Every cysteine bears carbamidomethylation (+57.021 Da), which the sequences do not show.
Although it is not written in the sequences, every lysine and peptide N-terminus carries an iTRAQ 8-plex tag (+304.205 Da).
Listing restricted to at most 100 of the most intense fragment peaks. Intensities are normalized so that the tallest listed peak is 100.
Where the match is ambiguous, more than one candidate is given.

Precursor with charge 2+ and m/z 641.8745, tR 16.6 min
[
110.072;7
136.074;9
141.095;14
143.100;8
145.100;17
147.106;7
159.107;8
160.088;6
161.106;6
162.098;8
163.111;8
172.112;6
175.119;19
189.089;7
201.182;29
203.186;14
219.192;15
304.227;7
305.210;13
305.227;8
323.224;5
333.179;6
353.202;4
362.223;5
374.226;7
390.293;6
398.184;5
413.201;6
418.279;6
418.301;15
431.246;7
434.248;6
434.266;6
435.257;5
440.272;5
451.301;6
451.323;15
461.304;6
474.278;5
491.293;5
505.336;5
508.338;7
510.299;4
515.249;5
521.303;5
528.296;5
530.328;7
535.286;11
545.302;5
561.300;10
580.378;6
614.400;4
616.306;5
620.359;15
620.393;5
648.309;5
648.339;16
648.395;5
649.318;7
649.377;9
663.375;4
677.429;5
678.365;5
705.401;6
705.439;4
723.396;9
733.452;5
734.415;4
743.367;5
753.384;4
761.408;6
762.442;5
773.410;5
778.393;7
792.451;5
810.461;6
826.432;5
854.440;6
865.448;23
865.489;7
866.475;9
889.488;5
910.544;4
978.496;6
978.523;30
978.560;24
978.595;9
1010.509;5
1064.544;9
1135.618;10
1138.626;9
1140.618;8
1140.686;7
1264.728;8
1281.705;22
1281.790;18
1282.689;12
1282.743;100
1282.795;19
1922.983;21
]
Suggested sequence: LSGTFVGAAR
Estimated confidence: 90%
Calculated mass: 1281.7348 Da | Precursor error: -0.3 ppm | Matched intensity: 20% | Backbone bonds with an ion: 5 of 9 | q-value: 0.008 | Neutral mass: 1281.734 Da | Order not shown by the fragments: G3-T4, V6-A9
Peak annotations:
175.119 y1
620.359 y6
865.448 y9
418.301 b1
505.336 b2
810.461 b5
761.408 y8-NH3
792.451 b5-H2O
1282.743 parent

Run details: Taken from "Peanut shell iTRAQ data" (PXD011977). In terms of species, the sample is from Arachis hypogaea. The sample: run type: fraction series; material: shell; extract: high-pH reversed-phase peptide fraction; itraq channels: mixed treatment conditions. Proteolytic enzyme: trypsin. Instrument for these spectra: TripleTOF 5600.